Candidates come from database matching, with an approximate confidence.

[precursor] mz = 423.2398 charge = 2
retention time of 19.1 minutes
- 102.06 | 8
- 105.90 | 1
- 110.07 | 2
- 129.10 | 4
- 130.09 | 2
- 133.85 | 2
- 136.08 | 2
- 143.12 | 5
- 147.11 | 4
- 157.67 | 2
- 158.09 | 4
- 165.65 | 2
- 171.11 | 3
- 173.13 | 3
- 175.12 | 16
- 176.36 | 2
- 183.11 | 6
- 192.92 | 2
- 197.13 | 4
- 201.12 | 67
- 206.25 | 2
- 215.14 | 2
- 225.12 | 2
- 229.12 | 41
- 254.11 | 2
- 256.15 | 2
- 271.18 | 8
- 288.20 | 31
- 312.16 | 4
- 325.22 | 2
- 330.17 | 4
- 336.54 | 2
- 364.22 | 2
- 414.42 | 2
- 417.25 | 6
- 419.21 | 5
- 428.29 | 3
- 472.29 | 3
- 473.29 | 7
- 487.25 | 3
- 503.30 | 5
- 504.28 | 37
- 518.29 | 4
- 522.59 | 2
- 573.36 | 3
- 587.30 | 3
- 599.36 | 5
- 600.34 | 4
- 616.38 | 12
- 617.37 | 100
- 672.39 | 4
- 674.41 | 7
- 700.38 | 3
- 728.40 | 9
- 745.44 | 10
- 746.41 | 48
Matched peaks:
ion	m/z
y_1	175.12
y_2	288.20
y_3	417.25
y_4	504.28
y_5	617.37
y_6	746.41
b_2	229.12
y_1-NH3	158.09
y_2-NH3	271.18
y_4-NH3	487.25
y_5-H2O	599.36
y_5-NH3	600.34
y_6-H2O	728.40
a_2	201.12
internal-ELS-H2O	312.16
internal-ELS	330.17
immonium E	102.06
Putative peptide: VELSQ[Deamidated]LR [confident]
Modified residues: deamidation on Q5; Formula: C36H64N10O13; Calculated mass: 844.4654 Da; Error: -0.5 ppm; Cleavages seen: 6 of 6

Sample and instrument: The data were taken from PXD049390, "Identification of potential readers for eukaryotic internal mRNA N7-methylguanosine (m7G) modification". This one is from Homo sapiens. Conditions of this sample: strain: HepG2; material: cell lysate; extract: biotinylated RNA probe streptavidin pull-down; fraction: gel band 09. Digestion: trypsin. Instrument for these spectra: Orbitrap Fusion Lumos.